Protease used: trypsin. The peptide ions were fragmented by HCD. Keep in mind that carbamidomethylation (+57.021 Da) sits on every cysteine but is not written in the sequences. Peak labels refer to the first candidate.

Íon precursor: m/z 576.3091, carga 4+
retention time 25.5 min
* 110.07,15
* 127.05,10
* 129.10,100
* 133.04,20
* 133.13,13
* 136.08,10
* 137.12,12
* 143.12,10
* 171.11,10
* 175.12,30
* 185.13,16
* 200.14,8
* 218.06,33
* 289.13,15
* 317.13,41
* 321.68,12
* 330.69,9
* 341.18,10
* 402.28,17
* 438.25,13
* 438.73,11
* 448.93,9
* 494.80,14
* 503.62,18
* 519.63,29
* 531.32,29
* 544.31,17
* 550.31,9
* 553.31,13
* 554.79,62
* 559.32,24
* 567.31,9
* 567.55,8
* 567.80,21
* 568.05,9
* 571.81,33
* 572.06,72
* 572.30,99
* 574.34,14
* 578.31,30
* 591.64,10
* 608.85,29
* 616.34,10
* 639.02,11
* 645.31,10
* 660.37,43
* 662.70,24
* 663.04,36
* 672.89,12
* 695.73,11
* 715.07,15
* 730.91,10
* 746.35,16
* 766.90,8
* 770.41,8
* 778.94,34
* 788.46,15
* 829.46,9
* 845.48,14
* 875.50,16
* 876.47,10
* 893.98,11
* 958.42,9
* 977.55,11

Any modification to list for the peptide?
No modification to report.

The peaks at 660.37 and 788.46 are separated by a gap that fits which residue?
The distance between the peaks is 128.09, which fits the residue mass of lysine (K), 128.09.

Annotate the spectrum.
y1 at 175.12 | y3 at 402.28 | y4 at 531.32 | y5 at 660.37 | y5^2 at 330.69 | y6 at 788.46 | y7 at 875.50 | y7^2 at 438.25 | y8^2 at 494.80 | y9^2 at 559.32 | y10^2 at 608.85 | y11^2 at 672.89 | y11^3 at 448.93 | y13^2 at 778.94 | y13^3 at 519.63 | y14^2 at 829.46 | y14^3 at 553.31 | y15^2 at 893.98 | y16^3 at 639.02 | y17^3 at 662.70 | y18^3 at 695.73 | b2 at 218.06 | b3 at 317.13 | b6 at 645.31 | b7 at 746.35 | b9 at 958.42 | y5-18^2 at 321.68 | y9-18^2 at 550.31 | a1 at 133.04 | a3 at 289.13 | precursor-18^4 at 571.81 | precursor-17^4 at 572.06 | VA-28 internal at 143.12 | VA internal at 171.11 | AK internal at 200.14 | PDK internal at 341.18 | precursor-17^4 13C at 572.30 | y17^3 13C at 663.04

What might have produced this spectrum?
CGVAKETPDKVELSKEEVKR (prob. 99%)

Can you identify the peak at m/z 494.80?
That peak, m/z 494.80, is y8^2: the last 8 residues (LSKEEVKR), charge 2+.

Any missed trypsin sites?
4 missed, following K5, K10, K15 and K19.

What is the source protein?
Periodic tryptophan protein 1 homolog (PWP1, Q13610), residues 15 to 34.